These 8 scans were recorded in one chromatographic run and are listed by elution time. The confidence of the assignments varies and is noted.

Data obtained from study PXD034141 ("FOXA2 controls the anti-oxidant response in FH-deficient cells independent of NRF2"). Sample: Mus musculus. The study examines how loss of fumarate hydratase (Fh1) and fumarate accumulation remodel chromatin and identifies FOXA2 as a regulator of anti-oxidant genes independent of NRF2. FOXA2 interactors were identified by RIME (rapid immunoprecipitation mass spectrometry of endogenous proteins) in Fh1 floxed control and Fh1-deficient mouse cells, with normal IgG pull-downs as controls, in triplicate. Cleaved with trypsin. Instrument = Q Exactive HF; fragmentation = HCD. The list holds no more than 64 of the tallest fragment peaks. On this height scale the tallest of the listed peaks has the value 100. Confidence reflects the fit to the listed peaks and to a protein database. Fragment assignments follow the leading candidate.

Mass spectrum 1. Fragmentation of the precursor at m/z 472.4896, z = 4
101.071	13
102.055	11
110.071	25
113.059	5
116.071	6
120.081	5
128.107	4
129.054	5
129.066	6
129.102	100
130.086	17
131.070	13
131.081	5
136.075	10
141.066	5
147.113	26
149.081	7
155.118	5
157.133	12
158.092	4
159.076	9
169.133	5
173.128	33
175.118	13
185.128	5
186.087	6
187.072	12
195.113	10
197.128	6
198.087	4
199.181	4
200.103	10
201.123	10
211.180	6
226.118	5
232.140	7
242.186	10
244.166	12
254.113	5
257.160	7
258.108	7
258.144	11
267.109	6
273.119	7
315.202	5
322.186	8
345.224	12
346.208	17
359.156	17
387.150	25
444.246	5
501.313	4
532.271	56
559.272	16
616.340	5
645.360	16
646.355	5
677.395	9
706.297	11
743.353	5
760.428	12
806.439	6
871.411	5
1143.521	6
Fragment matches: Imm-Q (101.071), Imm-E (102.055), y1-H2O+ (129.102), y1-NH3+ (130.086), y1+ (147.113), a2+ (173.128), b2+ (201.123), y2-H2O+ (257.160), GEA internal (258.108), y2-NH3+ (258.144), SAN internal (273.119), y3+ (346.208), KDD internal (359.156), b4+ (444.246), y5+ (532.271), b5+ (559.272), y6+ (645.360), b7+ (743.353), b8+ (871.411), b11+ (1143.521)
Assignment: SLKDDPSQSANVLGEAQK, probability 99%
Chemical formula: C78H131N23O31
Measured neutral mass: 1885.929 Da

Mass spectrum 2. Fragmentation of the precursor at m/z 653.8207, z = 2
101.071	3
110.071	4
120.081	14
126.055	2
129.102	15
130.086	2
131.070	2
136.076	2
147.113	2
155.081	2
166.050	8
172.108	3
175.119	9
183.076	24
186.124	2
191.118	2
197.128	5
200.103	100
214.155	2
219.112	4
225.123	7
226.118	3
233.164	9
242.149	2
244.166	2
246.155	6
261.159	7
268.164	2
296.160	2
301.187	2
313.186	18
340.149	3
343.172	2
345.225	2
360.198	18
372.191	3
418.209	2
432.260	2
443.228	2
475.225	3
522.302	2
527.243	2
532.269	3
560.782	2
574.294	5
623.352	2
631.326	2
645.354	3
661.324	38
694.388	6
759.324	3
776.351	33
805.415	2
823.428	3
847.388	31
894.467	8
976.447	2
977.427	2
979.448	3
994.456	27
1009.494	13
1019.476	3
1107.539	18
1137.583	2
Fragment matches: Imm-Q (101.071), Imm-F (120.081), a2+ (172.108), y1+ (175.119), b2-NH3+ (183.076), FA-CO internal (191.118), b2+ (200.103), QI-CO internal (214.155), FA internal (219.112), IF-CO internal (233.164), QI internal (242.149), y2+ (246.155), IF internal (261.159), b3-NH3+ (296.160), b3+ (313.186), y3-NH3+ (343.172), y3+ (360.198), b4-NH3+ (443.228), y4+ (475.225), y5+ (574.294), y6+ (661.324), y7-NH3+ (759.324), y7+ (776.351), y8+ (847.388), y9-H2O+ (976.447), y9-NH3+ (977.427), y9+ (994.456), y10+ (1107.539)
Assignment: AQIFAN(deam)SVDNAR, probability 99%
Chemical formula: C55H87N17O20
Measured neutral mass: 1305.627 Da

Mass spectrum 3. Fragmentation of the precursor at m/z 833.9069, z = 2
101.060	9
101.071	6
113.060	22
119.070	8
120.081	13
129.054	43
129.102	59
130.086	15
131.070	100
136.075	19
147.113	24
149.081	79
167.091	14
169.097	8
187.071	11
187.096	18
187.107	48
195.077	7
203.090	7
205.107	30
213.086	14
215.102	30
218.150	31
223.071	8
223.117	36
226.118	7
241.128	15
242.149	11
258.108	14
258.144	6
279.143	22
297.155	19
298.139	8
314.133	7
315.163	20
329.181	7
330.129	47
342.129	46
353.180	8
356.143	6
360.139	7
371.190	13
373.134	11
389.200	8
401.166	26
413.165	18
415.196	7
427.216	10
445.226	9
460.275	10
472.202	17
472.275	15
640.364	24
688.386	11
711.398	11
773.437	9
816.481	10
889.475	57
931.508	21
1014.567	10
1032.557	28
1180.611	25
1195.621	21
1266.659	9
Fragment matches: y1-H2O+ (129.102), y1-NH3+ (130.086), Imm-Y (136.075), y1+ (147.113), a2+ (187.107), b2+ (215.102), y2+ (218.150), DAA internal (258.108), y3-H2O+ (329.181), b3+ (330.129), b4+ (401.166), y4+ (460.275), b5+ (472.202), y6+ (688.386), y7+ (816.481), y8+ (931.508), y9+ (1032.557), y10+ (1195.621), y11+ (1266.659)
Assignment: DVDAAYTN(deam)KVELEAK, probability 99%
Chemical formula: C72H115N17O28
Measured neutral mass: 1665.799 Da

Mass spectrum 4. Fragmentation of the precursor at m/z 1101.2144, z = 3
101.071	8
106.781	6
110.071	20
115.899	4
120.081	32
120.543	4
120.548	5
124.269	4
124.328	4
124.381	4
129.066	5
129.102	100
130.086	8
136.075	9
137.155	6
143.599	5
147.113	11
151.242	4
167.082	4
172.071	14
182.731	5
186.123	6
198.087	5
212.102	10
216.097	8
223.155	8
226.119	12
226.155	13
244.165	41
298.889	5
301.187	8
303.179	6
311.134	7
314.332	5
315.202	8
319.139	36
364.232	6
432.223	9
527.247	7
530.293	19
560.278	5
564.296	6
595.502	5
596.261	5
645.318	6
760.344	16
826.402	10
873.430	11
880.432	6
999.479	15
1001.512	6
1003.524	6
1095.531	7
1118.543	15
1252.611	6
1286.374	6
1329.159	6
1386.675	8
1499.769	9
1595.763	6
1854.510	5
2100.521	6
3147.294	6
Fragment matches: Imm-Q (101.071), Imm-F (120.081), y1-H2O+ (129.102), y1-NH3+ (130.086), y1+ (147.113), b2+ (172.071), y2-H2O+ (226.155), y2+ (244.165), y3+ (315.202), b3+ (319.139), b4+ (432.223), y5+ (530.293), b5+ (560.278), y6+ (645.318), y7+ (760.344), y8+ (873.430), b9+ (1003.524), b10+ (1118.543), y13+ (1386.675), y14+ (1499.769)
Assignment: NGFIQSLKDDPSQSANVLGEAQKLN(deam)DSQAPK picked at isotope +1, probability 65% or NGFIQSLKDDPSQSAN(deam)VLGEAQKLN(deam)DSQAPK, probability 15% or NGFIQSLKDDPSQ(deam)SANVLGEAQKLN(deam)DSQAPK, probability 5%
Measured neutral mass: 3300.621 Da (M+1 peak)

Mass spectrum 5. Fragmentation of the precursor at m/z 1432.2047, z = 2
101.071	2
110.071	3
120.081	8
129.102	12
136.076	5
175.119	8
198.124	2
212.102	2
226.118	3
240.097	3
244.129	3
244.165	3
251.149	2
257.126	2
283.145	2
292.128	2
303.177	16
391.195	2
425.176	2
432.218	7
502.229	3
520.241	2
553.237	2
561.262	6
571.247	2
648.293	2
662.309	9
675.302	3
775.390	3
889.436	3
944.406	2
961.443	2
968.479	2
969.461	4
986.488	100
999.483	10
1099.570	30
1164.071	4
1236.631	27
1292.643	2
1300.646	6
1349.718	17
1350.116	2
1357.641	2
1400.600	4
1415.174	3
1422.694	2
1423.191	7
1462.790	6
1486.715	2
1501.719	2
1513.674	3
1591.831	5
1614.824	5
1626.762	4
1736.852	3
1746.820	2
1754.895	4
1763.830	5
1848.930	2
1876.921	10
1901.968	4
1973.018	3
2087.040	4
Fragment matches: Imm-Q (101.071), Imm-H (110.071), Imm-F (120.081), Imm-Y (136.076), y1+ (175.119), PN internal (212.102), N(deam)K internal (244.129), LH internal (251.149), y2+ (303.177), b3+ (391.195), y3+ (432.218), b4-H2O+ (502.229), b4+ (520.241), y4+ (561.262), b5+ (648.293), y5+ (662.309), y6+ (775.390), y7+ (889.436), b8-NH3+ (944.406), b8+ (961.443), y8-H2O+ (968.479), y8-NH3+ (969.461), y8+ (986.488), y9+ (1099.570), y10+ (1236.631), y21++ (1300.646), y11+ (1349.718), b11+ (1400.600), precursor-H2O++ (1422.694), precursor-NH3++ (1423.191), y12+ (1462.790), b12+ (1513.674), y13+ (1591.831), b13+ (1626.762), b14-NH3+ (1746.820), y14+ (1754.895), b14+ (1763.830), a15+ (1848.930), b15+ (1876.921), y15+ (1901.968), y16+ (1973.018), y17+ (2087.040)
Assignment: FN(deam)KEQQNAFYEILHLPNLTEEQR picked at isotope +1, probability 90%
Chemical formula: C128H192N34O41
Measured neutral mass: 2862.395 Da (M+1 peak)

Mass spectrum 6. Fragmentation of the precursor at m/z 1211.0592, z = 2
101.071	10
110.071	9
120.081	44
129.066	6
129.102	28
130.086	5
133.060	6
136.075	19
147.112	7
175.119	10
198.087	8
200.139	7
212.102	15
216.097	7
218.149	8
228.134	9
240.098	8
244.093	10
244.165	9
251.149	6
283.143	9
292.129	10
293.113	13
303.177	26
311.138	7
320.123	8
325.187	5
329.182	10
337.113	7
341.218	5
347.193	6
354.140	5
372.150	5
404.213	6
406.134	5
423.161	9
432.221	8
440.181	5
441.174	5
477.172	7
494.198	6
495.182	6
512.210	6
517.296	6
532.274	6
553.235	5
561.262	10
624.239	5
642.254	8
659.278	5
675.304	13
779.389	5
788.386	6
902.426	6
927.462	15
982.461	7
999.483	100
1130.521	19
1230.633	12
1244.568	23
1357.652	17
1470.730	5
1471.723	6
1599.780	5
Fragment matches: Imm-Q (101.071), Imm-F (120.081), Imm-Y (136.075), y1+ (175.119), QS(-h2o) internal (198.087), LN-CO internal (200.139), PN internal (212.102), a2+ (216.097), LN internal (228.134), b2+ (244.093), FY-CO internal (283.143), YE internal (293.113), y2+ (303.177), FY internal (311.138), PNL internal (325.187), ILN internal (341.218), b3-H2O+ (354.140), b3+ (372.150), b4-H2O+ (423.161), y3+ (432.221), FYE internal (440.181), b4+ (441.174), b5-H2O+ (494.198), b5-NH3+ (495.182), b5+ (512.210), y4+ (561.262), b6-NH3+ (642.254), b6+ (659.278), y5+ (675.304), y6+ (788.386), y7+ (902.426), y8-NH3+ (982.461), y8+ (999.483), y9+ (1130.521), y10+ (1244.568), y11+ (1357.652), y12+ (1470.730), y12+ iso1 (1471.723), y13+ (1599.780)
Assignment: DQQS(-h2o)AFYEILNMPNLNEEQR, probability 85% or none of these, probability 15%
Chemical formula: C104H157N29O36S
Measured neutral mass: 2420.104 Da

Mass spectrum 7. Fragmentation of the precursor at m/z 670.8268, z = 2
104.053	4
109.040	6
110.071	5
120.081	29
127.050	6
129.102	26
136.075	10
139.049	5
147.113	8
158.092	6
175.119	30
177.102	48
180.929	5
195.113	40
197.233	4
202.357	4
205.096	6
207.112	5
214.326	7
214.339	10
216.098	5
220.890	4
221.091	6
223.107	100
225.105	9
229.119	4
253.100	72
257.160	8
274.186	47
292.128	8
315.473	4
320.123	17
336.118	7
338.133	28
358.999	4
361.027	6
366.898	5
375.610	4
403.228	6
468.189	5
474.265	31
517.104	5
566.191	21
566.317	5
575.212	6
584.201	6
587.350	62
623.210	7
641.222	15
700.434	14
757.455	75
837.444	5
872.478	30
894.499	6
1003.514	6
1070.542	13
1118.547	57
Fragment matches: none
Assignment: no peptide assigned
Measured neutral mass: 1339.639 Da

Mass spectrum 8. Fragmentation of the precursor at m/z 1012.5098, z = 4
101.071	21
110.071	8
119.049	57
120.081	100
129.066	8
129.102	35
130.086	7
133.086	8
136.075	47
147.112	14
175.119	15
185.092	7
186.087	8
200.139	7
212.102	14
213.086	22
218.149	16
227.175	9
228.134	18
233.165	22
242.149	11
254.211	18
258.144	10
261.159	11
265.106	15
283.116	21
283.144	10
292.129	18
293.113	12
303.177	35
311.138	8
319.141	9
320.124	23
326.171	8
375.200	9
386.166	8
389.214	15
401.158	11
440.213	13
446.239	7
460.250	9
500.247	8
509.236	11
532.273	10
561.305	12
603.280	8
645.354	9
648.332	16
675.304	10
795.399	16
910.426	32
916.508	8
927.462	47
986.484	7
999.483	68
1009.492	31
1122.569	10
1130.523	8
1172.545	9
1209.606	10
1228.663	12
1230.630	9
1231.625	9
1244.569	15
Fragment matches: Imm-Q (101.071), Imm-F (120.081), y1-H2O+ (129.102), y1-NH3+ (130.086), Imm-Y (136.075), y1+ (147.112), a2+ (233.165), y2-NH3+ (258.144), b2+ (261.159), PDL internal (326.171), b3+ (375.200), NAEA internal (386.166), y3+ (389.214), PDLN internal (440.213), b4+ (446.239), y4+ (460.250), y6+ (648.332), y7+ (795.399), y8+ (910.426), y9+ (1009.492), y10+ (1122.569), y11+ (1209.606)
Assignment: FLNAEALQSYVAWLRDMFLQPDLNSLVDFSTANQK picked at isotope +2, probability 75% or FLNAEALQSYVAWLRDMFLQPDLN(deam)SLVDFSTANQK picked at isotope +1, probability 10% or none of these, probability 15%
A deamidated peptide is hard to tell from a heavier isotope of the unmodified one.
Measured neutral mass: 4046.010 Da (M+2 peak)